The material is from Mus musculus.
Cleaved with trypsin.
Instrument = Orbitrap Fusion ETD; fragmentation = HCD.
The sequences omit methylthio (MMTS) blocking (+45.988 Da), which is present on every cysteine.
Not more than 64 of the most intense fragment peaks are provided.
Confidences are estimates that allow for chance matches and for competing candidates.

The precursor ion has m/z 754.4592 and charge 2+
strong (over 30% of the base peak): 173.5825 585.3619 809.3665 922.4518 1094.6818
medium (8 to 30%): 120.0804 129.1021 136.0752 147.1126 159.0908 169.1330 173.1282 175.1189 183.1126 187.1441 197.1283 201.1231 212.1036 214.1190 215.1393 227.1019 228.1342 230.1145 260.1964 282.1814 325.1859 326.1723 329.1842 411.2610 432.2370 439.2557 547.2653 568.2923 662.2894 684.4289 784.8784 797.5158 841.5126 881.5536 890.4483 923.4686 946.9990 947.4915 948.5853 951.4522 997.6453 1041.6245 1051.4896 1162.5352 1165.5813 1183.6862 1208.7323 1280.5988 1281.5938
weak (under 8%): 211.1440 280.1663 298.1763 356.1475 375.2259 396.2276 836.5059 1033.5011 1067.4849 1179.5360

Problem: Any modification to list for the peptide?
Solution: No, none to report.

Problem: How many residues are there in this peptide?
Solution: Number of residues: 14.

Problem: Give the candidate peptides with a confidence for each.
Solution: VTVNPSLLVPLDLK
Certainty: confident
Close rivals: none

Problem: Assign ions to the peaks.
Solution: y1-H2O = 129.1021; y1 = 147.1126; a2 = 173.1282; b2-H2O = 183.1126; b2 = 201.1231; y2 = 260.1964; internal-PSL-H2O = 280.1663; b3-H2O = 282.1814; internal-PSL = 298.1763; internal-PLD = 326.1723; y3 = 375.2259; b4-H2O = 396.2276; internal-PSLL = 411.2610; internal-PLDL = 439.2557; y5 = 585.3619; y6 = 684.4289; y7 = 797.5158; y9 = 997.6453; y10 = 1094.6818; y11 = 1208.7323
Further peaks fit a co-eluting peptide: LNTQEIFDDWAR [z=2] - y1 = 175.1189; b2 = 228.1342; b3 = 329.1842; y3 = 432.2370; y4 = 547.2653; y5 = 662.2894; y8 = 1051.4896; y9 = 1179.5360; y10 = 1280.5988